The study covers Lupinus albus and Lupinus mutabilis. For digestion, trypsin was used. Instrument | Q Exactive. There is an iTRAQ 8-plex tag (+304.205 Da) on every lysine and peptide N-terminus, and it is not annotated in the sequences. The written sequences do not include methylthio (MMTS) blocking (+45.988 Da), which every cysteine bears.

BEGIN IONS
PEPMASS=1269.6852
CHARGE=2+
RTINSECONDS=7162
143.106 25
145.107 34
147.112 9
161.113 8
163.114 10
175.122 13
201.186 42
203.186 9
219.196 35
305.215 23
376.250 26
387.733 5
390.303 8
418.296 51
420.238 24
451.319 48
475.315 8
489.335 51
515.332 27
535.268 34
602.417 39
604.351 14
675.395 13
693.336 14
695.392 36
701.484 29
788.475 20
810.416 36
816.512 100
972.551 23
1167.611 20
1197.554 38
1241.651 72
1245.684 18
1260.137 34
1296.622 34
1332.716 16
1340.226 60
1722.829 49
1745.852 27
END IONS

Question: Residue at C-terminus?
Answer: K, lysine.

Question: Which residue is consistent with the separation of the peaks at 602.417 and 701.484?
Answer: The residue mass of valine (V) is 99.068, which matches the gap of 99.067.

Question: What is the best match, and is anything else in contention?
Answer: LAIVDPASGDQPLFN[Deamidated]EDK - very high

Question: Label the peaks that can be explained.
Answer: 305.215 -> tag ion | 390.303 -> a(1) | 418.296 -> b(1) | 451.319 -> y(1) | 489.335 -> b(2) | 602.417 -> b(3) | 695.392 -> y(3) | 701.484 -> b(4) | 810.416 -> y(4) | 816.512 -> b(5) | 1167.611 -> y(7) | 1722.829 -> y(13)